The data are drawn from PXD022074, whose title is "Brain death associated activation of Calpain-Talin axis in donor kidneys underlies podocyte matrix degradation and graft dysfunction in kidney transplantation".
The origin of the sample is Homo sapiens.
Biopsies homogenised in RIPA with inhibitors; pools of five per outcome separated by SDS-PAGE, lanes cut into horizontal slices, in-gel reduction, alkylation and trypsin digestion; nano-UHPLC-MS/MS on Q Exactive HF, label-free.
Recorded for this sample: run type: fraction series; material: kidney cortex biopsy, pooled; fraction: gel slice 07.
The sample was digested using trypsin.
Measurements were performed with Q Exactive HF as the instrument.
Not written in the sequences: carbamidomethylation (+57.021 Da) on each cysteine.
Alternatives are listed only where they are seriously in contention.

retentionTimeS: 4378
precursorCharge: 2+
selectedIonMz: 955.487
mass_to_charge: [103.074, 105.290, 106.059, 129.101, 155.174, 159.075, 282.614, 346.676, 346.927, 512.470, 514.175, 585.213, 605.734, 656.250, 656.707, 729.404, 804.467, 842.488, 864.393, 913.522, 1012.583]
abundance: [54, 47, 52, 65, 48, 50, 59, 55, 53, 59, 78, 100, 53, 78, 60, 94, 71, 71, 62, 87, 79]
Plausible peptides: {"(+26.02)-NEEDAAELVALAQAVNAR": 0.40, "anything else": 0.60}
Precursor neutral mass: 1908.959 Da
Identified fragments: {"585.213": "b5", "729.404": "y7", "913.522": "y9", "1012.583": "y10", "656.250": "b6", "514.175": "b4", "842.488": "y8"}